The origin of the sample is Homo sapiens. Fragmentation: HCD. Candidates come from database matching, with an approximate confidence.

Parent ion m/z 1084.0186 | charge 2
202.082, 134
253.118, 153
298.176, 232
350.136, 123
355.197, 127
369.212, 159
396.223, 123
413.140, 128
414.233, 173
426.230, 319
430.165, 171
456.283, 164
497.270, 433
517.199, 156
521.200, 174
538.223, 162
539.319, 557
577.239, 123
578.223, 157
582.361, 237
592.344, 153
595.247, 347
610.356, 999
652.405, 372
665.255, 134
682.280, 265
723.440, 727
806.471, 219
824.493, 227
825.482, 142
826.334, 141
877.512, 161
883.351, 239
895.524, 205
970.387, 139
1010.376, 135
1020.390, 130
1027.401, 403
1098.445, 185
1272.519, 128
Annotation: 253.118 is y2, 538.223 is y6, 595.247 is y7, 682.280 is y8, 826.334 is y10, 883.351 is y11, 970.387 is y12, 1027.401 is y13, 1098.445 is y14, 1272.519 is y16, 369.212 is b4, 426.230 is b5, 497.270 is b6, 610.356 is b7, 723.440 is b8, 824.493 is b9, 895.524 is b10, 350.136 is y3-NH3, 521.200 is y6-NH3, 577.239 is y7-H2O, 578.223 is y7-NH3, 665.255 is y8-NH3, 1010.376 is y13-NH3, 592.344 is b7-H2O, 806.471 is b9-H2O, 877.512 is b10-H2O, 582.361 is a7, 202.082 is internal NS, 298.176 is internal PVT, 355.197 is internal PVTG, 539.319 is internal PVTGAL
Peptide: APVTGALITASSAGSGGSSGGGGNSF [99%]
PTMs: none
Elemental formula: C89H143N27O36
Calculated monoisotopic mass: 2166.0189 Da
Precursor error: +1.7 ppm
Intensity explained: 84%
Bond coverage: 16 of 25
Taxon: Homo sapiens
Neutral mass: 2166.023 Da
Residues the ladder does not order: A1-T4, G17-S18, G21-N24, S25-F26